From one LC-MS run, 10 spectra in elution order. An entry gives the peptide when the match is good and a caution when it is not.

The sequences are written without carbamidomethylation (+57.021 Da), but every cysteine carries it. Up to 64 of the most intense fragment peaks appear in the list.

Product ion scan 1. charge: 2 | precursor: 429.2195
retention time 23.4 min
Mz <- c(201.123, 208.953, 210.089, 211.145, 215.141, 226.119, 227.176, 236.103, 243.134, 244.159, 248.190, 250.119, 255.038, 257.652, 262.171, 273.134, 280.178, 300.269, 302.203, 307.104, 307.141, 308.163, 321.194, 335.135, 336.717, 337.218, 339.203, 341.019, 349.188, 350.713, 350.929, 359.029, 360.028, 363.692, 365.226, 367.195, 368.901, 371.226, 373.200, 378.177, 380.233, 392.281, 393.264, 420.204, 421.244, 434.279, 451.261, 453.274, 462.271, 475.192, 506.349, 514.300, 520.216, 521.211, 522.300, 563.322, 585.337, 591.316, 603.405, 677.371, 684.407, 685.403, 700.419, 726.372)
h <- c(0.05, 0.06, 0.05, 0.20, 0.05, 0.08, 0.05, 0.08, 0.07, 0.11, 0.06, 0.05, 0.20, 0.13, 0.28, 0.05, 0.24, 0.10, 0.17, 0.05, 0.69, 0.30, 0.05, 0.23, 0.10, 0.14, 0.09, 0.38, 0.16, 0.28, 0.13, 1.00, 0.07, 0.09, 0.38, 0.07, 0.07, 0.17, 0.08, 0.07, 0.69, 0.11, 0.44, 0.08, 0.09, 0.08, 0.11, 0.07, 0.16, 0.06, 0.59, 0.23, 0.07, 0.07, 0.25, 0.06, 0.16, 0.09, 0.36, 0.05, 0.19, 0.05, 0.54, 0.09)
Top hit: SS(+79.97)PLIEK(+4.03), probability 85% or S(+79.97)SPLIEK(+4.03), probability 10%
Localization is not certain.
Mass error: -0.1 ppm
Intensity explained: 28%
Cleavages seen: 4 of 6
Identified fragments, taking the likeliest candidate:
- 380.233: precursor-98^2
- 506.349: y4
- 393.264: y3
- 603.405: y5
- 262.171: y2-18
- 280.178: y2
- 255.038: b2
- 302.203: y5^2
- 336.717: y6-98^2
- 453.274: int PLIE
- 367.195: b4-98

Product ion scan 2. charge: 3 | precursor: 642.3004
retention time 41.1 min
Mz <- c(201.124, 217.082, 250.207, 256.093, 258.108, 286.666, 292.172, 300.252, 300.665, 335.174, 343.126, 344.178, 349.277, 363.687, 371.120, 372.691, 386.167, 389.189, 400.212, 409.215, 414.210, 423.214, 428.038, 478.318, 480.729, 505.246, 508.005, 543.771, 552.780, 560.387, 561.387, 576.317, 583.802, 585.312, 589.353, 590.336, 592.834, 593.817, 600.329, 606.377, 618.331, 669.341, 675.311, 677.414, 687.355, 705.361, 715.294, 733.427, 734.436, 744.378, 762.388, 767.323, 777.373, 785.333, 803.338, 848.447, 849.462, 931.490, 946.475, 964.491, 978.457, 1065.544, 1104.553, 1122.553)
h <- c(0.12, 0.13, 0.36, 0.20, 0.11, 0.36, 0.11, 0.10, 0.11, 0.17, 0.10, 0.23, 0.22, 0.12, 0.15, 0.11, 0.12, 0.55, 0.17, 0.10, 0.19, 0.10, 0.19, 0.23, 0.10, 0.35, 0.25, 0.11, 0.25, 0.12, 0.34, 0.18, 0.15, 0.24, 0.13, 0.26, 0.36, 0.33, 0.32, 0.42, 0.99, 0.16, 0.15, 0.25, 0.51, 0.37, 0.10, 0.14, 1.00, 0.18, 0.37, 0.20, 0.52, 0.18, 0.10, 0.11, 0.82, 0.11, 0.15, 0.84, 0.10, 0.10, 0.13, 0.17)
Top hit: ER(+6.02)GSS(+79.97)LSGTDDGAQEVVK(+4.03), probability 85% or ER(+6.02)GS(+79.97)SLSGTDDGAQEVVK(+4.03), probability 10%
Localization is not certain.
Mass error: -1.4 ppm
Intensity explained: 52%
Cleavages seen: 11 of 17
Identified fragments, taking the likeliest candidate:
- 734.436: y7
- 618.331: b6-98
- 964.491: y9
- 849.462: y8
- 606.377: y5
- 705.361: b7-98
- 762.388: b8-98
- 250.207: y2
- 505.246: b5-98
- 677.414: y6
- 552.780: y11-18^2
- 478.318: y4
- 349.277: y3
- 785.333: b7-18
- 1122.553: y11
- 675.311: b14-98^2
- 946.475: y9-18
- 1104.553: y11-18
- 217.082: int TD
- 589.353: y5-17
- 386.167: int GAQE
- 201.124: int LS
- 292.172: b2
- 258.108: int QE
- 978.457: b10-98
- 1065.544: y10
- 715.294: b14-18^2
- 803.338: b7

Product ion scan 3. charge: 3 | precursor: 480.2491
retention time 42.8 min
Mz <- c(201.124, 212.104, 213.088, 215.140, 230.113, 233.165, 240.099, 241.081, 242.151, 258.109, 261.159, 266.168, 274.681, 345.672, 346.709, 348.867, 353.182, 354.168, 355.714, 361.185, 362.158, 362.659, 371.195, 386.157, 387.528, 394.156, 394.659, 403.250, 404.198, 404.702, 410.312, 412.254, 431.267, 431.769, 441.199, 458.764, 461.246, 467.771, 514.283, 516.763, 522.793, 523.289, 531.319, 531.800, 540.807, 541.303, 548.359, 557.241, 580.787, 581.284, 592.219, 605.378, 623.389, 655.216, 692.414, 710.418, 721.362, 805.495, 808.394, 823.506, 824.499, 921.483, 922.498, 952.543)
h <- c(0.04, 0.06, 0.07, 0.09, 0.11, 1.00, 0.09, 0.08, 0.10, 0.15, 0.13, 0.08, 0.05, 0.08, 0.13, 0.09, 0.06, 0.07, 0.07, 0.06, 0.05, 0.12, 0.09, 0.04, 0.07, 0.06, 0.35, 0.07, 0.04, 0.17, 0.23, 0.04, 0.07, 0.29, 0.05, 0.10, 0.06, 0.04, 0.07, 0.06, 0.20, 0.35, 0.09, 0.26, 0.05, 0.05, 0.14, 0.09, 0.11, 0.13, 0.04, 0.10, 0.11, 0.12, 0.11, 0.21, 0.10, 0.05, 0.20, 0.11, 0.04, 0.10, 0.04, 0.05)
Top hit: FIQELSGSS(+79.97)PK(+4.03)R(+6.02), probability 85% or FIQELSGS(+79.97)SPK(+4.03)R(+6.02), probability 15%
Localization is not certain.
Mass error: -0.5 ppm
Intensity explained: 42%
Cleavages seen: 5 of 11
Identified fragments, taking the likeliest candidate:
- 233.165: a2
- 410.312: y3
- 710.418: y7-98
- 808.394: y7
- 404.702: y7^2
- 261.159: b2
- 581.284: y10-17^2
- 580.787: y10-18^2
- 823.506: y8-98
- 623.389: y6-98
- 921.483: y8
- 721.362: y6
- 371.195: int IQE
- 355.714: y7-98^2
- 461.246: y8^2
- 361.185: y6^2
- 516.763: y9-18^2
- 353.182: int IQE-18
- 952.543: y9-98
- 540.807: y10-98^2
- 412.254: y8-98^2

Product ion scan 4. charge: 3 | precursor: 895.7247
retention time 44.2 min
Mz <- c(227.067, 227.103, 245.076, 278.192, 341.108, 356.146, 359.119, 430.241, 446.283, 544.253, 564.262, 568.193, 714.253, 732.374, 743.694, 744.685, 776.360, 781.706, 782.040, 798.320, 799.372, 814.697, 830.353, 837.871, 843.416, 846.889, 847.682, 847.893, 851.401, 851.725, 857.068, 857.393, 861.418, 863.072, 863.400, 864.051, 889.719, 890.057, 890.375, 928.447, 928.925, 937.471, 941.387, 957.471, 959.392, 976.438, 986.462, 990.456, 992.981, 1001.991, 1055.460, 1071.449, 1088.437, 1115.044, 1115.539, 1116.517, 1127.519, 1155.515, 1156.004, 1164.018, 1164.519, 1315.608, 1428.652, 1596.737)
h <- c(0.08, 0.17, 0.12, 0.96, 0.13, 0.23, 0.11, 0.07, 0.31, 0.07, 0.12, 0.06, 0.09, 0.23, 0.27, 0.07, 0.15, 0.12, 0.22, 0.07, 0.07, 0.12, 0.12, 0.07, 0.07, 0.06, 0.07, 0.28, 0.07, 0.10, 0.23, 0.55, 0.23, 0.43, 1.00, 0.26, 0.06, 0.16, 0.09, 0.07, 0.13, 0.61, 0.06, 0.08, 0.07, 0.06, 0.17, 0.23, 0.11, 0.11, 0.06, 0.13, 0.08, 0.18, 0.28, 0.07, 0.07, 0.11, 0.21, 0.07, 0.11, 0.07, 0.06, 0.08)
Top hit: EDNPEEPSK(+4.03)EITSHEEGGGDVS(+79.97)PR(+6.02), probability 90%
Mass error: +1.4 ppm
Intensity explained: 66%
Cleavages seen: 8 of 23
Identified fragments:
- 863.400: precursor-98^3+i
- 278.192: y2
- 937.471: y18-98^2
- 863.072: precursor-98^3
- 446.283: y4-98
- 1115.539: y21-98^2+i
- 990.456: y10-98
- 356.146: int PEE
- 861.418: y9-98
- 732.374: y8-98
- 1115.044: y21-98^2
- 986.462: y18^2
- 227.103: int PE
- 890.057: precursor-17^3
- 341.108: b3-18
- 928.925: y17-18^2
- 1071.449: b20^2
- 245.076: b2
- 830.353: y8
- 564.262: y11-98^2
- 1155.515: b22-98^2
- 359.119: b3
- 1001.991: y19-98^2
- 1164.519: y21^2+i
- 714.253: b6
- 1088.437: y10
- 227.067: b2-18
- 1315.608: y13-98
- 799.372: b14^2
- 959.392: y9
- 1164.018: y21^2
- 544.253: y4
- 1127.519: y11-98
- 568.193: b5-17
- 889.719: precursor-18^3
- 976.438: b18-18^2
- 941.387: y9-18

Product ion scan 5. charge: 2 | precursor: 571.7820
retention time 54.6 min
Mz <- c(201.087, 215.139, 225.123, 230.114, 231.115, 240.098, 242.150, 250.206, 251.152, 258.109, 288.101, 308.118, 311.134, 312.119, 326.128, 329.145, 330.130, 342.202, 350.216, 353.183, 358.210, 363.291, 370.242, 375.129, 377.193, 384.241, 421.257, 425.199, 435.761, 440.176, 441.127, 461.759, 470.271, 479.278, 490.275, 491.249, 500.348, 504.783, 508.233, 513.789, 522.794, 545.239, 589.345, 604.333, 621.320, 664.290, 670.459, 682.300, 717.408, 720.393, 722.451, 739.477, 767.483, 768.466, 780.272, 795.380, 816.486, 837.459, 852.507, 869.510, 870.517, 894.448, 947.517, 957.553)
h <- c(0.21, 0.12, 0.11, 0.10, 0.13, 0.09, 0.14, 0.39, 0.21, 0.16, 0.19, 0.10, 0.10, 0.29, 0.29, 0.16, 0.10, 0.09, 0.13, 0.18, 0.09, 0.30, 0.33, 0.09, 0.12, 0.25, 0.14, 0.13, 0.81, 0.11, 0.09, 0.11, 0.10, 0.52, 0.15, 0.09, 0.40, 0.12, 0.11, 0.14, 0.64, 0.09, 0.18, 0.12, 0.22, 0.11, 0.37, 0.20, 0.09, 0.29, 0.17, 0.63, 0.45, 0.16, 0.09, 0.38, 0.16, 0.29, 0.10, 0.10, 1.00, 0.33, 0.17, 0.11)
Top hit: SSMS(+79.97)GLHLVK(+4.03), probability 99%
Mass error: -0.9 ppm
Intensity explained: 55%
Cleavages seen: 5 of 9
Identified fragments:
- 870.517: y8-98
- 435.761: y8-98^2
- 522.794: precursor-98^2
- 739.477: y7-98
- 479.278: y9-98^2
- 500.348: y4
- 250.206: y2
- 795.380: b8-98
- 670.459: y6
- 370.242: y7-98^2
- 894.448: b9-98
- 363.291: y3
- 837.459: y7
- 251.152: int LH
- 682.300: b7-98
- 288.101: b3-18
- 421.257: int GLHL
- 350.216: int HLV
- 957.553: y9-98
- 375.129: b4-98
- 780.272: b7
- 545.239: b6-98

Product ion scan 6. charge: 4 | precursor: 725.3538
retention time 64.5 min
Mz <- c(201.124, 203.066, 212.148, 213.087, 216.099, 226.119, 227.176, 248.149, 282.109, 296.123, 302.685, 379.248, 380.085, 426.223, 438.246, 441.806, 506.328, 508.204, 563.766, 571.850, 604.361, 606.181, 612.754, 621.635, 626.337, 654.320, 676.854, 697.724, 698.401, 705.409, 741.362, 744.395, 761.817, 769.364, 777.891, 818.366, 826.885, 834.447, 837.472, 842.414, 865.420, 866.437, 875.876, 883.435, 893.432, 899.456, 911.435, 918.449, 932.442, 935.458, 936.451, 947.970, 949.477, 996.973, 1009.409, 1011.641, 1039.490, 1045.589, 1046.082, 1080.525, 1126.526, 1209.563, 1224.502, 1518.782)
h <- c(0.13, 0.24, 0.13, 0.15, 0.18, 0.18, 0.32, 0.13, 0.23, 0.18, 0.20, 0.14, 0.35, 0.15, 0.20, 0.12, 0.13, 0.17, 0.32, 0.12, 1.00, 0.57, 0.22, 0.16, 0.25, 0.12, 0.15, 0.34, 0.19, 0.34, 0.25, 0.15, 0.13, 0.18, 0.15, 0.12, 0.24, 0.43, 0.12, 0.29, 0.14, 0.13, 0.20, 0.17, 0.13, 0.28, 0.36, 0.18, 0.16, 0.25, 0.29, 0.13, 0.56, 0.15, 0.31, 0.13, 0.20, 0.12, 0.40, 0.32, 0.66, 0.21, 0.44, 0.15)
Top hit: DSPDS(+79.97)PEPPNK(+4.03)K(+4.03)PLVEMDETPQVEK(+4.03), probability 75% or DS(+79.97)PDSPEPPNK(+4.03)K(+4.03)PLVEMDETPQVEK(+4.03), probability 15%
Localization is not certain.
Identified fragments, taking the likeliest candidate:
- 604.361: y5
- 606.181: int PDS(+79.97)PE
- 949.477: y8
- 834.447: y7
- 1046.082: y18^2
- 380.085: int PDS(+79.97)
- 697.724: y18^3
- 705.409: y6
- 1080.525: y9
- 899.456: y23^3
- 203.066: b2
- 282.109: b3-18
- 1209.563: y10
- 302.685: y5^2
- 932.442: y8-17
- 1518.782: y13
- 379.248: y3

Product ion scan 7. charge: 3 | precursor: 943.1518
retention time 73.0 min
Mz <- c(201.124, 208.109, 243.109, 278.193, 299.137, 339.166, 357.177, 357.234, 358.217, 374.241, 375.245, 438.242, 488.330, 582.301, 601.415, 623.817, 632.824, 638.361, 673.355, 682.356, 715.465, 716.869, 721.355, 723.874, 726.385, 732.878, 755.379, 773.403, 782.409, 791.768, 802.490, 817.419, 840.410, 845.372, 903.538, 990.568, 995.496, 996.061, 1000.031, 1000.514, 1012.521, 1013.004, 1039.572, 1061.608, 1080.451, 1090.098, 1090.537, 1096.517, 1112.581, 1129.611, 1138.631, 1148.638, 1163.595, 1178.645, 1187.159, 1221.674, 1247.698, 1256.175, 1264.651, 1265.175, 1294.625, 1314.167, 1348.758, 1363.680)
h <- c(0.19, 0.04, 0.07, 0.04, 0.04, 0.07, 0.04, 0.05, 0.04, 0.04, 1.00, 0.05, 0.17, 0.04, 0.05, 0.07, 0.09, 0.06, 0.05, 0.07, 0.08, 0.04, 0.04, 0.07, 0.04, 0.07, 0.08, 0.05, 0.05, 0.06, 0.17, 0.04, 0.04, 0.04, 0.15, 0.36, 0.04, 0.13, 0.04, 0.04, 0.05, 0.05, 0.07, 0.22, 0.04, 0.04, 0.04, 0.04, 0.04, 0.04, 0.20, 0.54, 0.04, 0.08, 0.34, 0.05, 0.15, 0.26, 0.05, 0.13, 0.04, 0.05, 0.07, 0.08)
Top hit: TVSS(+79.97)PPTSPR(+6.02)PGSAATVSASTSNIIPPR(+6.02), probability 90% or TVS(+79.97)SPPTSPR(+6.02)PGSAATVSASTSNIIPPR(+6.02), probability 10%
Localization is not certain.
Mass error: +0.7 ppm
Intensity explained: 69%
Cleavages seen: 19 of 27
Identified fragments, taking the likeliest candidate:
- 375.245: y3
- 1148.638: y11
- 990.568: y9
- 1187.159: y24^2
- 1061.608: y10
- 1138.631: y23^2
- 201.124: b2
- 802.490: y7
- 488.330: y4
- 1247.698: y12
- 903.538: y8
- 996.061: y20^2
- 1265.175: y26-98^2
- 715.465: y6
- 1178.645: y24-17^2
- 1039.572: y21^2
- 1348.758: y13
- 1221.674: y25-98^2
- 1314.167: y26^2
- 357.234: y3-18
- 601.415: y5
- 1090.098: y22^2
- 358.217: y3-17
- 840.410: b17^2
- 357.177: b4-98
- 278.193: y2
- 1129.611: y23-18^2
- 1096.517: b10

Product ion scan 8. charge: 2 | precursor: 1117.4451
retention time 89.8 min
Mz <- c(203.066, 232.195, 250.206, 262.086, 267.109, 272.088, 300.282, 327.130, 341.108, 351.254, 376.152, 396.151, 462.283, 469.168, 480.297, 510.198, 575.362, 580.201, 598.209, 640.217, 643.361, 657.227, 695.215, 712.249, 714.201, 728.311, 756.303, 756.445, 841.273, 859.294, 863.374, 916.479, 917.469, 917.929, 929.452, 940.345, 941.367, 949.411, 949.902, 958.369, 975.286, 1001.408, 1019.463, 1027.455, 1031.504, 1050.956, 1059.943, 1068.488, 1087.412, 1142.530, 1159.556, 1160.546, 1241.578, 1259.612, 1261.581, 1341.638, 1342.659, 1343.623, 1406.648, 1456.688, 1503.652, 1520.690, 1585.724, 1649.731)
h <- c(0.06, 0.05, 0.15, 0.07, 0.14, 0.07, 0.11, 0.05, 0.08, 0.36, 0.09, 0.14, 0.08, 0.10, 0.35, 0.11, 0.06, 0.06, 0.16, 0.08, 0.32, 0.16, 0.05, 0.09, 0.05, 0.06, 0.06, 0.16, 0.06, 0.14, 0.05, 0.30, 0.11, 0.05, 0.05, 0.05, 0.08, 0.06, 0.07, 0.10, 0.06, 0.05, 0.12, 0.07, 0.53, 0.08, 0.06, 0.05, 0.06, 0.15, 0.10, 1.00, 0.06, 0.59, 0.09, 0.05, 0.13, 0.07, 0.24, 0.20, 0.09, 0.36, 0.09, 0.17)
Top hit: DSS(+79.97)SQENM(+15.99)VEDCLYETVK(+4.03), probability 60% or DSSS(+79.97)QENM(+15.99)VEDCLYETVK(+4.03), probability 30%
Localization is not certain.
Identified fragments, taking the likeliest candidate:
- 1160.546: y9
- 1259.612: y10
- 1031.504: y8
- 351.254: y3
- 1520.690: y12
- 480.297: y4
- 643.361: y5
- 916.479: y7
- 1406.648: y11
- 1456.688: y12-64
- 1649.731: y13
- 756.445: y6
- 250.206: y2
- 1142.530: y9-18
- 1342.659: y11-64
- 1503.652: y12-17
- 376.152: int M(+15.99)VE
- 462.283: y4-18
- 272.088: b3-98
- 262.086: int NM(+15.99)
- 203.066: b2
- 975.286: b8
- 232.195: y2-18
- 714.201: b6

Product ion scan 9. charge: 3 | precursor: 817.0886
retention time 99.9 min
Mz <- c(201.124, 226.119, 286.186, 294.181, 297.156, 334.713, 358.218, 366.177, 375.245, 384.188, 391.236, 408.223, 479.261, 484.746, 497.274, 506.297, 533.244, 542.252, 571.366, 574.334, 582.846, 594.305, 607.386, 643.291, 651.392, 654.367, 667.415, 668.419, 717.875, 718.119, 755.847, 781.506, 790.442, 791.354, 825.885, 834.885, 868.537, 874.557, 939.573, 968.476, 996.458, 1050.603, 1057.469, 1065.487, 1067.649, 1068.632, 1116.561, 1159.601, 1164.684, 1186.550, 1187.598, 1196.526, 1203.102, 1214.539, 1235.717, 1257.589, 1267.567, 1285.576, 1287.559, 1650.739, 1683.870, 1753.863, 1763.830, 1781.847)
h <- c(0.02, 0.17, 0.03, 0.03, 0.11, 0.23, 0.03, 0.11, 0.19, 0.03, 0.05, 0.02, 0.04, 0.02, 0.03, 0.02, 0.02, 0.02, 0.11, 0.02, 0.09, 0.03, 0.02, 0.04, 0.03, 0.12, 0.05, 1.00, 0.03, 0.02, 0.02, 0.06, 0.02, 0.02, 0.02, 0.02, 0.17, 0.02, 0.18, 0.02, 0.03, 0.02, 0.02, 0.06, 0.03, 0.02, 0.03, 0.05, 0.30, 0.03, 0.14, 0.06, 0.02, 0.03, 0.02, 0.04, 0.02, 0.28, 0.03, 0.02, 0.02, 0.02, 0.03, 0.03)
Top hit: VER(+6.02)PPS(+79.97)PFSMAPQASLPPVPPR(+6.02), probability 99%
Mass error: +0.5 ppm
Intensity explained: 86%
Cleavages seen: 11 of 21
Identified fragments:
- 668.419: y6
- 1164.684: y11
- 1285.576: b11
- 334.713: y6^2
- 375.245: y3
- 939.573: y9
- 868.537: y8
- 226.119: int PQ
- 1187.598: b11-98
- 654.367: b6-98
- 571.366: y5
- 297.156: int APQ
- 582.846: y11^2
- 1196.526: b10-18
- 781.506: y7
- 1065.487: b9-18
- 391.236: b3
- 643.291: b11^2
- 384.188: int PQAS
- 286.186: y5^2
- 996.458: b8
- 497.274: int PQASL
- 294.181: int PPV
- 358.218: y3-17
- 651.392: y6-17
- 594.305: b11-98^2
- 1763.830: b16-18
- 1781.847: b16
- 1116.561: b10-98
- 1214.539: b10
- 1186.550: a10
- 1683.870: b16-98
- 1267.567: b11-18
- 1235.717: y12
- 533.244: b9-18^2
- 1650.739: b15-18
- 1050.603: y10-17
- 542.252: b9^2
- 834.885: b15^2
- 968.476: a8
- 755.847: b13^2
- 574.334: y11-17^2
- 201.124: a2

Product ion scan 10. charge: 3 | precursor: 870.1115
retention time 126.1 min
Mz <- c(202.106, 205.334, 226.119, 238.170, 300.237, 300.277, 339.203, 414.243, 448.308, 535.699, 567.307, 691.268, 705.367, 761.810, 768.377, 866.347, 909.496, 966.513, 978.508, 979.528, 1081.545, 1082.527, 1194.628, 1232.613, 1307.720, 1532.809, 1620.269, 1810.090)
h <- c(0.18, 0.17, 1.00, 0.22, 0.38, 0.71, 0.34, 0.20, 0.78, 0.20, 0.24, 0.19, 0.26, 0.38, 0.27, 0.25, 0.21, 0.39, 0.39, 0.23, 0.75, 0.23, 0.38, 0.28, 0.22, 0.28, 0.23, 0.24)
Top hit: IIS(+79.97)VEEDPLPQLLDGGFEQPLSK(+4.03), probability 90%
Mass error: +4.0 ppm
Intensity explained: 57%
Cleavages seen: 9 of 22
Identified fragments:
- 226.119: int PQ
- 448.308: y4
- 1081.545: y10
- 966.513: y9
- 978.508: b9-98
- 1194.628: y11
- 339.203: int LPQ
- 1532.809: y14
- 768.377: b7-98
- 866.347: b7
- 238.170: y2
- 1307.720: y12
- 909.496: y8

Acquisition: The biological material was derived from Homo sapiens. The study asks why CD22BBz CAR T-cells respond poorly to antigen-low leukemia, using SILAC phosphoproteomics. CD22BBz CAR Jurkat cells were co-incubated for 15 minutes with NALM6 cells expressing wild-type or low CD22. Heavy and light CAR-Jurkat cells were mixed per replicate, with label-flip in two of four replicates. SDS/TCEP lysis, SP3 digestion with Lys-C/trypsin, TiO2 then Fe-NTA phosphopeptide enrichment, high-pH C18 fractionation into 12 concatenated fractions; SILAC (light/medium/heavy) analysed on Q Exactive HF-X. Sample conditions: strain: Jurkat (CD22BBz CAR clone) co-incubated with NALM6; material: cells; time: 15 min co-incubation; extract: phosphopeptides (TiO2 and Fe-NTA enrichment); fraction: high pH fraction 5. Proteolysis: trypsin. Peptides were fragmented with HCD and the spectra were recorded on Q Exactive HF-X.